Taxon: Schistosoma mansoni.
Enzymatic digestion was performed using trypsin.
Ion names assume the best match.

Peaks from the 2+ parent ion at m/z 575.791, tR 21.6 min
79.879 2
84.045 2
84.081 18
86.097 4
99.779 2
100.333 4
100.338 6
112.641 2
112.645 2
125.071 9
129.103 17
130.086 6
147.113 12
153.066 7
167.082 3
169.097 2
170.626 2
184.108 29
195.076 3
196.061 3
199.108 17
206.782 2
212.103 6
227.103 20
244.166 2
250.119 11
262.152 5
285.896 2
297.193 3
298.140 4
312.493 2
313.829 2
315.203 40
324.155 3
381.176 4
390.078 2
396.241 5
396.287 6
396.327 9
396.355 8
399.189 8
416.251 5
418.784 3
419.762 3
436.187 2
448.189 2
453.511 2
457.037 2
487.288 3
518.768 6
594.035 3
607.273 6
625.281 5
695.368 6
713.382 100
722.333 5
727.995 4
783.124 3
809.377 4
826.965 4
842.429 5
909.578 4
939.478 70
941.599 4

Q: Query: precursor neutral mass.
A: The value is 1149.567 Da, the product of (m/z − 1.00728) and 2.

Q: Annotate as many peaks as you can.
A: y_7 = 713.38, y_9 = 939.48, y_3 = 315.20, a_2 = 184.11, int. PE = 227.10, Imm-K-NH3 = 84.08, y_1-H2O = 129.10, int. TP = 199.11, y_1 = 147.11, int. PEAT = 399.19, y_1-NH3 = 130.09, b_2 = 212.10, y_7-H2O = 695.37, y_10++ = 518.77, y_8 = 842.43, y_4 = 416.25, int. PEPEAT = 625.28, int. PEA = 298.14, b_2-NH3 = 195.08, int. PPE = 324.16, y_5 = 487.29, y_3-H2O = 297.19, Imm-E-H2O = 84.05, int. PA = 169.10

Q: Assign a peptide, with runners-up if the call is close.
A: NPPEPEATPAK, probability 0.99

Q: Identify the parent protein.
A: Eukaryotic translation initiation factor 5 (G4LVM9), residues 144 to 154.

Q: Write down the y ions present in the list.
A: y1, y3, y4, y5, y7, y8, y9 and y10.

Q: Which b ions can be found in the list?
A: b2.

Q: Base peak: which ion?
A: You are looking at y_7 at m/z 713.382, which corresponds to the last 7 residues (PEATPAK), charge 1+.